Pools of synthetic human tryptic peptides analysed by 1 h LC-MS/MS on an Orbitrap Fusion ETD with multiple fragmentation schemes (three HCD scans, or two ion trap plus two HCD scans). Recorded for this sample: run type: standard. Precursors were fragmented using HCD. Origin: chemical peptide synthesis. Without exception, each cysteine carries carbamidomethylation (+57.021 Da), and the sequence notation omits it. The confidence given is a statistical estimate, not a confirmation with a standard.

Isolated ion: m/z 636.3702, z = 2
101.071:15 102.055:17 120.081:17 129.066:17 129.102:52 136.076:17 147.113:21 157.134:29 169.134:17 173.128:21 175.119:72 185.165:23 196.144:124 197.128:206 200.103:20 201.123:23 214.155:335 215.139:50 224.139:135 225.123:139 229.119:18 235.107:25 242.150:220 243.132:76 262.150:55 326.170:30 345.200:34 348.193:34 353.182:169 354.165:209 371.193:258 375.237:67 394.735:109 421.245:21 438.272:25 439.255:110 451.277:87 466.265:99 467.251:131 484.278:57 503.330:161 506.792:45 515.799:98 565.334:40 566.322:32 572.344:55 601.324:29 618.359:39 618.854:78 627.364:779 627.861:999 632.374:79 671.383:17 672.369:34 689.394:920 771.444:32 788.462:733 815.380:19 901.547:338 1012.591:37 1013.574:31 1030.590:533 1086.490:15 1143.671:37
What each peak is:
a1+	101.071
imm E	102.055
int(LS-CO)	173.128
y1+	175.119
int(LS)	201.123
a2+	214.155
int(LE-CO)	215.139
b2-H2O+	224.139
b2-NH3+	225.123
b2+	242.150
int(LE)	243.132
y2+	262.150
y6++	345.200
b3-H2O+	353.182
b3-NH3+	354.165
b3+	371.193
y3+	375.237
y7++	394.735
y8++	451.277
b4-H2O+	466.265
b4-NH3+	467.251
b4+	484.278
y4+	503.330
y9-H2O++	506.792
y9++	515.799
b5-H2O+	565.334
b5-NH3+	566.322
y10++	572.344
p-H2O++	627.364
p-NH3++	627.861
y5+	632.374
y6-H2O+	671.383
y6-NH3+	672.369
y6+	689.394
y7+	788.462
y8+	901.547
y9+	1030.590
y10+	1143.671
Rank 1: QLEIVGEKLSR
Confidence in the match: 0.99
Other candidates: nothing close
Modifications: none
Calculated monoisotopic mass: 1270.7245 Da
Mass error: +1.1 ppm
Intensity explained: 87%